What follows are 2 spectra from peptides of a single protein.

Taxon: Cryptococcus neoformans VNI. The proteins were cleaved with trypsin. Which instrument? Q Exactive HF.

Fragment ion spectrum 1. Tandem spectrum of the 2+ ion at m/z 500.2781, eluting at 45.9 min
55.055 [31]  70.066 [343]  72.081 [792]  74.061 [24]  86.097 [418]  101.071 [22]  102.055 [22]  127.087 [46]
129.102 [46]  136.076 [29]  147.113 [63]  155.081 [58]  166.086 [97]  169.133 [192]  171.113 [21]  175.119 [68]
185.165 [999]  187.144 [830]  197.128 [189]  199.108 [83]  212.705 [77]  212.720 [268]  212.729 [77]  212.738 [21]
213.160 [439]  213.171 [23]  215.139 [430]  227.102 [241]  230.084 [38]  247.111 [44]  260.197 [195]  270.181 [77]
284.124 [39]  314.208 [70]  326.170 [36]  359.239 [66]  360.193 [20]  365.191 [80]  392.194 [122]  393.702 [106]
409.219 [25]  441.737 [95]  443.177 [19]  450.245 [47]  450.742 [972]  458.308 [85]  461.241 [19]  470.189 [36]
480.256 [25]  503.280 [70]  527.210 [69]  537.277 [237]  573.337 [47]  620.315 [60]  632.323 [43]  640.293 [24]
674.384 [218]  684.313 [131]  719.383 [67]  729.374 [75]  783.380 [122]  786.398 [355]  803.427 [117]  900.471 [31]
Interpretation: VPETDVALR, 99%
Annotated peaks:
55.055 [31] [n/a]  70.066 [343] [immonium P]  72.081 [792] [immonium V]  74.061 [24] [immonium T]  86.097 [418] [immonium L/I]  101.071 [22] [n/a]  102.055 [22] [immonium E]  127.087 [46] [n/a]
129.102 [46] [n/a]  136.076 [29] [n/a]  147.113 [63] [n/a]  155.081 [58] [n/a]  166.086 [97] [n/a]  169.133 [192] [a2]  171.113 [21] [internal-VA]  175.119 [68] [y1]
185.165 [999] [n/a]  187.144 [830] [n/a]  197.128 [189] [b2]  199.108 [83] [internal-PE-CO]  212.705 [77] [n/a]  212.720 [268] [n/a]  212.729 [77] [n/a]  212.738 [21] [n/a]
213.160 [439] [n/a]  213.171 [23] [n/a]  215.139 [430] [n/a]  227.102 [241] [internal-PE]  230.084 [38] [n/a]  247.111 [44] [n/a]  260.197 [195] [n/a]  270.181 [77] [n/a]
284.124 [39] [n/a]  314.208 [70] [n/a]  326.170 [36] [b3]  359.239 [66] [y3]  360.193 [20] [n/a]  365.191 [80] [n/a]  392.194 [122] [n/a]  393.702 [106] [y7-NH3++]
409.219 [25] [n/a]  441.737 [95] [y8-H2O++]  443.177 [19] [internal-PETD]  450.245 [47] [n/a]  450.742 [972] [y8++]  458.308 [85] [y4]  461.241 [19] [n/a]  470.189 [36] [n/a]
480.256 [25] [n/a]  503.280 [70] [n/a]  527.210 [69] [n/a]  537.277 [237] [n/a]  573.337 [47] [y5]  620.315 [60] [n/a]  632.323 [43] [n/a]  640.293 [24] [n/a]
674.384 [218] [y6]  684.313 [131] [n/a]  719.383 [67] [n/a]  729.374 [75] [n/a]  783.380 [122] [n/a]  786.398 [355] [y7-NH3]  803.427 [117] [y7]  900.471 [31] [y8]

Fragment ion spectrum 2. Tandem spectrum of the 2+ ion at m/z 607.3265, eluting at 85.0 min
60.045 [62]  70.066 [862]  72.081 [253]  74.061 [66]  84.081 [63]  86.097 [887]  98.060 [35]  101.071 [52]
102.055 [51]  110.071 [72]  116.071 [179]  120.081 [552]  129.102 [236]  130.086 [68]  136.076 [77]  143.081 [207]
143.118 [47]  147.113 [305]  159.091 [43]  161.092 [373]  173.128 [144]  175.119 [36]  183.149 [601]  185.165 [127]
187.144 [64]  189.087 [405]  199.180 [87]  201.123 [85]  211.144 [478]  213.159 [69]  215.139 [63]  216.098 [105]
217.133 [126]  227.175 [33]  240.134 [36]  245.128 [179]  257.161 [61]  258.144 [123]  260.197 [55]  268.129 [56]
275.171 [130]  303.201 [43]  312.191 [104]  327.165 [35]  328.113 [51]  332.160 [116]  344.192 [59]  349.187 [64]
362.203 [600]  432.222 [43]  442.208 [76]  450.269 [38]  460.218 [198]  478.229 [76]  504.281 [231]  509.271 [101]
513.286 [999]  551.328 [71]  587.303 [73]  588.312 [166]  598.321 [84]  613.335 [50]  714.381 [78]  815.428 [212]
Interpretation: STPLTTYFGVK, 99%
Annotated peaks:
60.045 [62] [a1]  70.066 [862] [immonium P]  72.081 [253] [immonium V]  74.061 [66] [immonium T]  84.081 [63] [immonium K-NH3]  86.097 [887] [immonium L/I]  98.060 [35] [n/a]  101.071 [52] [n/a]
102.055 [51] [n/a]  110.071 [72] [n/a]  116.071 [179] [n/a]  120.081 [552] [immonium F]  129.102 [236] [y1-H2O]  130.086 [68] [y1-NH3]  136.076 [77] [immonium Y]  143.081 [207] [n/a]
143.118 [47] [n/a]  147.113 [305] [y1]  159.091 [43] [n/a]  161.092 [373] [a2]  173.128 [144] [n/a]  175.119 [36] [n/a]  183.149 [601] [internal-PL-CO]  185.165 [127] [n/a]
187.144 [64] [internal-LT-CO]  189.087 [405] [b2]  199.180 [87] [n/a]  201.123 [85] [n/a]  211.144 [478] [internal-PL]  213.159 [69] [n/a]  215.139 [63] [internal-LT]  216.098 [105] [n/a]
217.133 [126] [n/a]  227.175 [33] [n/a]  240.134 [36] [n/a]  245.128 [179] [n/a]  257.161 [61] [n/a]  258.144 [123] [a3]  260.197 [55] [n/a]  268.129 [56] [b3-H2O]
275.171 [130] [n/a]  303.201 [43] [y3]  312.191 [104] [internal-TPL]  327.165 [35] [n/a]  328.113 [51] [n/a]  332.160 [116] [n/a]  344.192 [59] [n/a]  349.187 [64] [n/a]
362.203 [600] [n/a]  432.222 [43] [n/a]  442.208 [76] [n/a]  450.269 [38] [y4]  460.218 [198] [n/a]  478.229 [76] [n/a]  504.281 [231] [y9-H2O++]  509.271 [101] [n/a]
513.286 [999] [y9++]  551.328 [71] [n/a]  587.303 [73] [n/a]  588.312 [166] [n/a]  598.321 [84] [p-H2O++]  613.335 [50] [y5]  714.381 [78] [y6]  815.428 [212] [y7]

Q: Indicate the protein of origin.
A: Catalase (CNAG_04981, J9VLB9).

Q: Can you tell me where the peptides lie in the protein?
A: STPLTTYFGVK (31-41), VPETDVALR (42-50).

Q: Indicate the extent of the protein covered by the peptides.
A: Together they cover 20 out of 714 residues (3%).